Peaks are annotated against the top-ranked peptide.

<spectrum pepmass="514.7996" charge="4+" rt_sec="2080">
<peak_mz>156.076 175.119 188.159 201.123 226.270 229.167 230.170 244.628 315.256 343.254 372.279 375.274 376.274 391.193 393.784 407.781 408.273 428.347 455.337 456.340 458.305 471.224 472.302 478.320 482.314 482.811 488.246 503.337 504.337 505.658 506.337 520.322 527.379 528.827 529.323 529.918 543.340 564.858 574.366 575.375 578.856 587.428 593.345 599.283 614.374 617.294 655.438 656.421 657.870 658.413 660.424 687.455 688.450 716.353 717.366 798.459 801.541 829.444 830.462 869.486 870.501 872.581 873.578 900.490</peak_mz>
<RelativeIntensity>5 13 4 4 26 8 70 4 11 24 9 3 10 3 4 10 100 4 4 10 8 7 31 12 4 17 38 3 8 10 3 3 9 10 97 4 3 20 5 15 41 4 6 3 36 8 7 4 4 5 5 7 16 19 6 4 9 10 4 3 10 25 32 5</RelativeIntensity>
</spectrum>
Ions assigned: 175.119 y1+ +R; 391.193 y3+ +SE; 488.246 y4+ +P; 244.628 y4++; 617.294 y5+ +E; 716.353 y6+ +V; 829.444 y7+ +I; 900.490 y8+ +A; 587.428 b1+ +[+229.1629]-K[+229.1629]; 407.781 b4++ +VGA; 472.302 b5++ +E; 529.323 b6++ +N; 578.856 b7++ +V; 614.374 b8++ +A; 471.224 y4-NH3+; 599.283 y5-H2O+; 520.322 b6-H2O++; 230.170 tag ion
Suggested sequence: [+229.1629]-K[+229.1629]VGAENVAIVEPSER
Est. probability: 99%
Lower-ranked matches: none found
Chemical formula: C84[13C]8H156N22[15N]2O28 | Share of listed intensity explained: 44% | Bond coverage: 11 of 14 | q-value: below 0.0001 | Protein: Sulfide:quinone oxidoreductase, mitochondrial (SQOR, Q9Y6N5) | Protein's organism: Homo sapiens | Observed mass: 2055.169 Da | Order not fixed by the main ion series: V2-A4, S13-E14

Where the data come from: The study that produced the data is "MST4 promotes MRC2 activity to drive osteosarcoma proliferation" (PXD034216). Sample origin: Homo sapiens. Recorded for this sample: strain: SaOS-2; material: osteosarcoma cells; tmt mix: MST4 overexpression and empty vector control, three replicates each. Digestion was done with trypsin. The mass spectrometer used was Orbitrap Fusion, with HCD as the fragmentation method.